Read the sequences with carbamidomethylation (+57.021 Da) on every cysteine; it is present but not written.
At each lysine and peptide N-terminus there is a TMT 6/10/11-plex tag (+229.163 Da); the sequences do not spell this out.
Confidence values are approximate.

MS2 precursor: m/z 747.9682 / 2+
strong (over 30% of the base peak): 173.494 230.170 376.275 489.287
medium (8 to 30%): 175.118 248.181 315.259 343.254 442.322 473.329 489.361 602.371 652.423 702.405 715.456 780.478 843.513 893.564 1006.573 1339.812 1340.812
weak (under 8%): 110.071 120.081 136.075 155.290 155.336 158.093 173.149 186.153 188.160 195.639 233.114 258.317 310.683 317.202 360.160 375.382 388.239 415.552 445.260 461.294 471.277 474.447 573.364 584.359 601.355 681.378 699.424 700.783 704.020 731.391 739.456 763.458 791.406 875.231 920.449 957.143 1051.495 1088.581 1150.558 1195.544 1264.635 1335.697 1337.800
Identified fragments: 230.170 intact tag; 376.275 y1; 489.287 b3; 602.371 b4; 843.513 b6; 652.423 y3; 893.564 y5; 715.456 b5; 489.361 y2; 780.478 y4; 1006.573 b7; 388.239 b2; 317.202 b1; 461.294 a3; 763.458 y4-NH3; 739.456 precursor-NH3^2; 471.277 b3-H2O; 584.359 b4-H2O; 136.075 immonium Y
Potential peptides:
1) SATILQYLK (confident, 99%)
Mods: only the fixed ones
Monoisotopic mass: 1493.9223 Da
Mass error: -0.3 ppm
Intensity explained: 49%
Bond coverage: 8 of 8
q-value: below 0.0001
Protein match: Coagulation factor IX (F9, P16293)
Organism: Sus scrofa
Neutral mass: 1493.922 Da
Stretches of unproven order: none
Probable co-eluting peptide: LVMELSGEMVR [z=2] - 175.118 y1; 442.322 b2; 573.364 b3; 702.405 b4; 791.406 y7; 920.449 y8; 1051.495 y9; 1088.581 b8; 1150.558 y10

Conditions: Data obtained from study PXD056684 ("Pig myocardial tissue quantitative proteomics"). organism=Sus scrofa domesticus. Sample details: strain: Large White; material: myocardial tissue. Cleaved with trypsin. Note that the data were acquired on Orbitrap Fusion with HCD fragmentation.